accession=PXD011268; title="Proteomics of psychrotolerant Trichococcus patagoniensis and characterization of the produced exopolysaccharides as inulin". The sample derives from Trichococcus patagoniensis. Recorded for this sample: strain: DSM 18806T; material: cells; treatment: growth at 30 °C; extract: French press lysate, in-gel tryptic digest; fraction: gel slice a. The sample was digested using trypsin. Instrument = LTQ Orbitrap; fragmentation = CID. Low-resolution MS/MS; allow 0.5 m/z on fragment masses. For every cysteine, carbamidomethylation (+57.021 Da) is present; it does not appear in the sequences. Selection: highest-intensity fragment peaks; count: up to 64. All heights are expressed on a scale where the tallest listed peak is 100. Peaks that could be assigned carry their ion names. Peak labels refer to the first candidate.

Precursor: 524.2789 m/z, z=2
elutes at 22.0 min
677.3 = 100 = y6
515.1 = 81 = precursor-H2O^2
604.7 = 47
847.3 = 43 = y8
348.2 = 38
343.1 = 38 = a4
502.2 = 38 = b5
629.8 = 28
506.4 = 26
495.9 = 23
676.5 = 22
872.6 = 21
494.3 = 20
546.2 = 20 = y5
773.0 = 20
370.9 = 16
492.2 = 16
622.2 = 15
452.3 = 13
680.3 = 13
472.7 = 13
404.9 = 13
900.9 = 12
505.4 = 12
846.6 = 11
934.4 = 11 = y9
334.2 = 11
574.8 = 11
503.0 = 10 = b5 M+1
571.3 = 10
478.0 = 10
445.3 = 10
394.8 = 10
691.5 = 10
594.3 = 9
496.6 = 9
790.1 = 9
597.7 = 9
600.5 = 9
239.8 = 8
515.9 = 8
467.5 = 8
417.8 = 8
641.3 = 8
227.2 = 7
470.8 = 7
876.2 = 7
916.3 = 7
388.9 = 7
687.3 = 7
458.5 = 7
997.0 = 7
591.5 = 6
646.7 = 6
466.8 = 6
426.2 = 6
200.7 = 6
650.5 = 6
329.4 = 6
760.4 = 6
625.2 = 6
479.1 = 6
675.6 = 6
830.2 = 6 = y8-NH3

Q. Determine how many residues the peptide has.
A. 10 amino acid residues.

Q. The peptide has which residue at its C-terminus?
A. Lysine, i.e. K.

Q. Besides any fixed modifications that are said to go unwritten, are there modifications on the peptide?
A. Nope.

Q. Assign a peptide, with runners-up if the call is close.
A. LSGLMEAAQK (confidence 0.99)